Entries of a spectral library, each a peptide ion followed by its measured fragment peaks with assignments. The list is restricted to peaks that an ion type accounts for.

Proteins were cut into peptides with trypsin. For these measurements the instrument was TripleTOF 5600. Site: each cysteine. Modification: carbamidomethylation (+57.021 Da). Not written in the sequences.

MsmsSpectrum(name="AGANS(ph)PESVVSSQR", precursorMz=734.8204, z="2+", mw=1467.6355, masses=[175.12, 286.15, 383.16, 390.21, 459.23, 477.24, 576.31, 586.29, 675.39, 685.84, 725.81, 762.41, 873.45, 891.46, 988.50, 992.42, 1057.51, 1155.51, 1468.65], heights=[3, 2, 7, 4, 3, 17, 18, 9, 9, 14, 6, 14, 4, 5, 28, 2, 9, 2, 100], ann=["y1", "y2-NH3", "b5-H3PO4", "y3", "y4-H2O", "y4", "y5", "y11-H3PO4^2", "y6", "precursor-H3PO4^2", "precursor-H2O^2", "y7", "y8-H2O", "y8", "y9", "b10", "y10-H3PO4", "y10", "precursor"])
ID confidence: 0.90

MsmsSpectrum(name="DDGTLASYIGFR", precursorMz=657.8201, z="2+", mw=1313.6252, masses=[120.08, 136.07, 175.12, 231.07, 288.08, 371.12, 379.21, 389.13, 475.26, 484.21, 492.28, 555.24, 655.35, 742.39, 795.42, 813.42, 909.49, 926.51, 1027.56, 1066.56, 1067.54, 1084.58, 1314.63], heights=[4, 6, 2, 11, 4, 24, 17, 6, 7, 17, 5, 7, 17, 57, 8, 100, 2, 51, 4, 2, 1, 10, 21], ann=["imm(F)", "imm(Y)", "y1", "b2", "b3", "b4-H2O", "y3", "b4", "y4-NH3", "b5-H2O", "y4", "b6-H2O", "y5", "y6", "y7-H2O", "y7", "y8-NH3", "y8", "y9", "y10-H2O", "y10-NH3", "y10", "precursor"])
ID confidence: 0.99

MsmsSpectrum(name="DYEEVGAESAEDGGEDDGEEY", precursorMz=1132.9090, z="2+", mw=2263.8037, masses=[136.08, 182.08, 251.10, 279.10, 293.11, 311.12, 316.11, 358.16, 408.14, 422.16, 431.14, 440.17, 479.18, 497.19, 509.19, 519.17, 537.18, 608.26, 612.22, 618.24, 636.25, 693.27, 727.24, 736.31, 746.30, 764.31, 856.29, 875.34, 893.35, 913.30, 962.37, 970.32, 980.38, 1033.40, 1051.42, 1067.34, 1085.35, 1162.44, 1180.46, 1196.39, 1214.39, 1267.43, 1285.43, 1295.48, 1352.50, 1354.46, 1372.46, 1391.52, 1409.54, 1501.51, 1538.57, 1572.54, 1611.56, 1629.56, 1653.59, 1710.62, 1728.63, 1768.63, 1825.65, 1857.68, 1936.68, 1954.69, 2083.74, 2264.81], heights=[2, 3, 10, 8, 28, 16, 4, 4, 14, 3, 3, 2, 2, 5, 2, 3, 45, 5, 6, 2, 53, 10, 12, 2, 4, 34, 8, 5, 56, 6, 3, 19, 16, 20, 15, 4, 36, 5, 32, 4, 28, 2, 14, 16, 5, 5, 47, 2, 5, 20, 9, 5, 6, 51, 4, 2, 21, 7, 2, 9, 5, 17, 13, 100], ann=["imm(Y)", "y1", "a2", "b2", "y2-H2O", "y2", "int(AED)", "int(EEV)", "b3", "y3-H2O", "int(DGEE)", "y3", "y4-H2O", "y4", "a4", "b4-H2O", "b4", "a5", "y5", "b5-H2O", "b5", "b6", "y6", "a7", "b7-H2O", "b7", "y7", "b8-H2O", "b8", "y8", "b9-H2O", "y9", "b9", "b10-H2O", "b10", "y10-H2O", "y10", "b11-H2O", "b11", "y11-H2O", "y11", "y12-H2O", "y12", "b12", "b13", "y13-H2O", "y13", "b14-H2O", "b14", "y14", "b15", "y15", "y16-H2O", "y16", "b16", "y17-H2O", "y17", "b17", "b18", "y18", "b19-H2O", "b19", "b20", "precursor"])
ID confidence: 0.99

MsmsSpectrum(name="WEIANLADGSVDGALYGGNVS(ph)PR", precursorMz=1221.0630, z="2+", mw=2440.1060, masses=[272.17, 316.13, 439.17, 709.30, 710.35, 766.33, 781.39, 798.42, 913.45, 929.39, 1042.48, 1170.53, 1212.56, 1271.59, 1285.54, 1286.66, 1381.65, 1528.71, 1643.73, 1675.78, 1714.75, 1941.89, 2441.12], heights=[2, 2, 3, 2, 1, 4, 1, 2, 3, 4, 2, 3, 4, 3, 2, 1, 1, 2, 3, 1, 2, 1, 100], ann=["y2", "b2", "y3", "y6", "b6-NH3", "y7", "b7-NH3", "b7", "b8", "y8", "y9", "y11", "precursor-NH3^2", "b12", "y12", "y13-H3PO4", "b14-H2O", "y15", "y16", "b16", "y17", "y19", "precursor"])
ID confidence: 0.99